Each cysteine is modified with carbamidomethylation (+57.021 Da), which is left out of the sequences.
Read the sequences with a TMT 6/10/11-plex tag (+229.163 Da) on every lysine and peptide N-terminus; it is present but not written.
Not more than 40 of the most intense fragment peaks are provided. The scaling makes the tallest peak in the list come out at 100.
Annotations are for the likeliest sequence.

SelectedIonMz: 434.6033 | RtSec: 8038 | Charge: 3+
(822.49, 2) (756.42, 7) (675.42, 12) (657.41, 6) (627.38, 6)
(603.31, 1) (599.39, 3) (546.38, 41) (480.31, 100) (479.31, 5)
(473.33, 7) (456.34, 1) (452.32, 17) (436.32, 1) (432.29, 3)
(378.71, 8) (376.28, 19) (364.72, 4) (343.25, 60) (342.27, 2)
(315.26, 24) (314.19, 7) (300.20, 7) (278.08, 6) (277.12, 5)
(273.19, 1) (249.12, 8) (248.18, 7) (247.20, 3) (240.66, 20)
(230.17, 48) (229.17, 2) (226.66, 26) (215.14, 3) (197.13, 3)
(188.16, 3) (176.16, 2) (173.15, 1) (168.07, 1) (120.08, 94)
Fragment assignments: [(376.28, "y1"), (546.38, "y3"), (675.42, "y4"), (822.49, "y5"), (343.25, "b1"), (480.31, "b2"), (240.66, "b2++"), (627.38, "b3"), (314.19, "b3++"), (756.42, "b4"), (378.71, "b4++"), (657.41, "y4-H2O"), (315.26, "a1"), (452.32, "a2"), (599.39, "a3"), (249.12, "internal-FE-CO"), (277.12, "internal-FE"), (120.08, "imm(F)"), (230.17, "whole tag")]
Candidate peptides:
  IHFELGK | 95%
Modified residues: only the fixed ones
Elemental formula: C56[13C]8H102N12[15N]2O14
Bond coverage: 5 of 6
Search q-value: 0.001
Taxon: Homo sapiens
Neutral mass: 1300.788 Da
Order not fixed by the main ion series: L5-G6

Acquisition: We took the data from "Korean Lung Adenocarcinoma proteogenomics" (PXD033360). The sample was obtained from Homo sapiens. Sample details: material: lung tissue; clinical group: never-smoker lung adenocarcinoma without EGFR or ALK alteration; extract: tryptic peptides, high-pH reversed-phase fraction, global proteome; fraction: 19. Enzyme: trypsin. Which instrument and fragmentation? Q Exactive and HCD.